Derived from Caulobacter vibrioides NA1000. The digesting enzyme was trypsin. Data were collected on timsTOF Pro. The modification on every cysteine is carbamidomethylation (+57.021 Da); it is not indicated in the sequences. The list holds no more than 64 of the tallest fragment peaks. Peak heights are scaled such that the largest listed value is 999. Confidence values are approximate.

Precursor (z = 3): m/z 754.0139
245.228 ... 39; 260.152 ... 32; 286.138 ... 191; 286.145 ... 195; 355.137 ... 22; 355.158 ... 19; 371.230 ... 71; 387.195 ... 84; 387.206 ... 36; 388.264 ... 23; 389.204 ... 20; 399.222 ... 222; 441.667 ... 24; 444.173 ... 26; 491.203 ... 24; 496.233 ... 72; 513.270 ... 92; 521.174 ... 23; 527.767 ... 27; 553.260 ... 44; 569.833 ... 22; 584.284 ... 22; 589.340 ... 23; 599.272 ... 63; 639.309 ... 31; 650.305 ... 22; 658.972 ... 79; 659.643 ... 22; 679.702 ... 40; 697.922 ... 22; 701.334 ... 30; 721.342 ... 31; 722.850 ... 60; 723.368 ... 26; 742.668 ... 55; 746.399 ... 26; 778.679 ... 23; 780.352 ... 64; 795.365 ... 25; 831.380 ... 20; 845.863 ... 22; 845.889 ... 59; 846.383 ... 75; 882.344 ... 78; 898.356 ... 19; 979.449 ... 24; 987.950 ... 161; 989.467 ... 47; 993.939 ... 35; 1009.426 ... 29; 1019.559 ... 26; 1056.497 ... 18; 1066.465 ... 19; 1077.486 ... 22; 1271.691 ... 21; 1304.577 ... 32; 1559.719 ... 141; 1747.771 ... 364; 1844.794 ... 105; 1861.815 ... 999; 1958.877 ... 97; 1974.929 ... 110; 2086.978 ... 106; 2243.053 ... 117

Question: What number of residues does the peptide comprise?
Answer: 20 residues long.

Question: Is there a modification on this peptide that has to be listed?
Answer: No modification to report.

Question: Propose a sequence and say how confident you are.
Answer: GDIINGMDFNEAERVPDPDR
Estimated probability: 99%

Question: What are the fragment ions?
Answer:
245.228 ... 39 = unassigned; 260.152 ... 32 = unassigned; 286.138 ... 191 = b3; 286.145 ... 195 = unassigned; 355.137 ... 22 = unassigned; 355.158 ... 19 = unassigned; 371.230 ... 71 = a4; 387.195 ... 84 = y3; 387.206 ... 36 = unassigned; 388.264 ... 23 = unassigned; 389.204 ... 20 = unassigned; 399.222 ... 222 = b4; 441.667 ... 24 = unassigned; 444.173 ... 26 = int NEAE; 491.203 ... 24 = unassigned; 496.233 ... 72 = b5-NH3; 513.270 ... 92 = b5; 521.174 ... 23 = unassigned; 527.767 ... 27 = y9++; 553.260 ... 44 = b6-NH3; 569.833 ... 22 = unassigned; 584.284 ... 22 = unassigned; 589.340 ... 23 = unassigned; 599.272 ... 63 = y5; 639.309 ... 31 = unassigned; 650.305 ... 22 = unassigned; 658.972 ... 79 = y17+++; 659.643 ... 22 = unassigned; 679.702 ... 40 = unassigned; 697.922 ... 22 = unassigned; 701.334 ... 30 = b7; 721.342 ... 31 = unassigned; 722.850 ... 60 = y12++; 723.368 ... 26 = unassigned; 742.668 ... 55 = unassigned; 746.399 ... 26 = unassigned; 778.679 ... 23 = unassigned; 780.352 ... 64 = y13++; 795.365 ... 25 = unassigned; 831.380 ... 20 = b15++; 845.863 ... 22 = unassigned; 845.889 ... 59 = y14++; 846.383 ... 75 = y14++ 13C; 882.344 ... 78 = unassigned; 898.356 ... 19 = unassigned; 979.449 ... 24 = y17-NH3++; 987.950 ... 161 = y17++; 989.467 ... 47 = unassigned; 993.939 ... 35 = unassigned; 1009.426 ... 29 = unassigned; 1019.559 ... 26 = unassigned; 1056.497 ... 18 = unassigned; 1066.465 ... 19 = unassigned; 1077.486 ... 22 = b10; 1271.691 ... 21 = unassigned; 1304.577 ... 32 = unassigned; 1559.719 ... 141 = y13; 1747.771 ... 364 = y15; 1844.794 ... 105 = y16-NH3; 1861.815 ... 999 = y16; 1958.877 ... 97 = unassigned; 1974.929 ... 110 = y17; 2086.978 ... 106 = unassigned; 2243.053 ... 117 = unassigned